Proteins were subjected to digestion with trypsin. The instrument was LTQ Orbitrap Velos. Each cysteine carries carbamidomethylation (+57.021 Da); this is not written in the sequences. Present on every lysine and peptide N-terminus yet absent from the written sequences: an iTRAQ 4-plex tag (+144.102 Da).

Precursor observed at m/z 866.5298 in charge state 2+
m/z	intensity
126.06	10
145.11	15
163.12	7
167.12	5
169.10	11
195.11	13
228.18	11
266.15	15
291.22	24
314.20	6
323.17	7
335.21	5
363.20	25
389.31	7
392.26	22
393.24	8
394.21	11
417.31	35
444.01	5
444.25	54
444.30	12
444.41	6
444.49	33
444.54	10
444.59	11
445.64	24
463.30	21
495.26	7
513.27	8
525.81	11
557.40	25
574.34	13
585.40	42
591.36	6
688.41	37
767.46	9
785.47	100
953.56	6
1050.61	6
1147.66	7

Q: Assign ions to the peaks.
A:
- 291.22: y1 +K
- 392.26: y2 +T
- 463.30: y3 +A
- 591.36: y4 +Q
- 688.41: y5 +P
- 785.47: y6 +P
- 393.24: y6++
- 953.56: y8 +PA
- 1050.61: y9 +P
- 525.81: y9++
- 1147.66: y10 +P
- 574.34: y10++
- 417.31: b1 +K
- 585.40: b3 +PA
- 767.46: y6-H2O
- 389.31: a1
- 557.40: a3
- 167.12: internal PP-CO
- 169.10: internal PA
- 195.11: internal PP
- 266.15: internal PAP
- 323.17: internal PPQ
- 363.20: internal PAPP
- 394.21: internal APPQ
- 495.26: internal PPQAT
- 145.11: intact tag

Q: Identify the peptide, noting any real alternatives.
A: KPAPPPAPPQATK (near certain)

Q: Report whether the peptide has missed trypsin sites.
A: Zero missed sites.

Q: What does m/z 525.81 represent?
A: The peak at m/z 525.81 belongs to y9++, i.e. the last 9 residues (PPAPPQATK), charge 2+.